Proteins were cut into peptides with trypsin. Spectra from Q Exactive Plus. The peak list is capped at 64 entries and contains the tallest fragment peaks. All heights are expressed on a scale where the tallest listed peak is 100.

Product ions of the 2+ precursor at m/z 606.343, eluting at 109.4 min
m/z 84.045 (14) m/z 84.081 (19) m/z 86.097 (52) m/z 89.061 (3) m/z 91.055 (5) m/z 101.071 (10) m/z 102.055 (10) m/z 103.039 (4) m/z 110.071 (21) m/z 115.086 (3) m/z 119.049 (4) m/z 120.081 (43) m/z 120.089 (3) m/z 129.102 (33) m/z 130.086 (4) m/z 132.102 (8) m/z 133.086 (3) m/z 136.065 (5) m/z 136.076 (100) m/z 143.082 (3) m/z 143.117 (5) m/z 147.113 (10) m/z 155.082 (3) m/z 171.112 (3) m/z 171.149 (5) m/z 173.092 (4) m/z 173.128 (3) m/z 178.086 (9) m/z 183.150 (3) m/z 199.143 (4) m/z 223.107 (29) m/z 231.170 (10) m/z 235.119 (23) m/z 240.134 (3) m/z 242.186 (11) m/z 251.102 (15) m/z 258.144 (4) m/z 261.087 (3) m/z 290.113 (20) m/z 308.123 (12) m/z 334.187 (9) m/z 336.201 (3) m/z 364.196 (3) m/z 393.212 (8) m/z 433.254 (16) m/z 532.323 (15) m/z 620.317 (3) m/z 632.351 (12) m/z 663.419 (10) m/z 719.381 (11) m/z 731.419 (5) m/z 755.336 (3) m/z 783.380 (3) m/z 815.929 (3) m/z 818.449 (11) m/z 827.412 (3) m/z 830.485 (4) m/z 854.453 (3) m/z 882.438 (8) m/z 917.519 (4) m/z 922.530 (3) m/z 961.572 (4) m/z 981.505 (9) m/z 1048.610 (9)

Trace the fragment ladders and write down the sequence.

Precursor (2+) at m/z 606.343: neutral mass 1210.671 Da.

The y series goes from the C-terminus, and its starting value is water plus a proton (19.018):
y1 132.102: +113.084 = L/I
y2 231.170: +99.068 = V
y 663.419: +432.249 = an unassigned stretch
y 961.572: +298.153 = an unassigned stretch
y 1048.610: +87.038 = S
The whole peptide (MH+) lies 163.07 above the last y ion, matching Y

Beginning at a proton (1.007), read the b ions from the N-terminus:
b2 251.102: +250.095 = possibly S + Y (order not shown)
b3 308.123: +57.021 = G
b 783.380: +475.257 = an unassigned stretch
b 882.438: +99.058 = V
b 981.505: +99.067 = V
Delta (MH+ - H2O - last b): 212.16 = possibly L/I + V (order not shown)

Between the cleavages of b 308.123 and y 663.419, by the precursor mass: 241.14 = possibly L/I + Q (order not shown)
Between the cleavages of b 783.380 and y 663.419, by the precursor mass: 234.11 = possibly A + Y, or F + S, or H + P (order not shown)

Putting the steps together: YSG{241.14}{234.11}VVVL. This is not a full sequence. Read L as L or I.

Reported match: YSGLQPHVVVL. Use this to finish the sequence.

Gap 241.14 -> LQ (241.143)
Gap 234.11 -> PH (234.112)
The whole peptide comes to 1210.671 Da, against 1210.671 measured.

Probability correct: 0.99
Fragment matches: 84.045 = immonium Q-NH3, 86.097 = immonium L/I, 101.071 = immonium Q, 110.071 = immonium H, 132.102 = y1, 136.076 = immonium Y, 143.117 = int. GL-CO, 171.112 = int. GL, 171.149 = int. VV-CO, 199.143 = int. VV, 223.107 = a2, 231.170 = y2, 235.119 = int. PH, 240.134 = int. SGL-H2O, 251.102 = b2, 258.144 = int. SGL, 290.113 = b3-H2O, 308.123 = b3, 334.187 = int. PHV, 336.201 = int. HVV, 433.254 = int. PHVV, 532.323 = int. PHVVV, 663.419 = y6, 783.380 = b7, 854.453 = a8, 882.438 = b8, 961.572 = y9, 981.505 = b9, 1048.610 = y10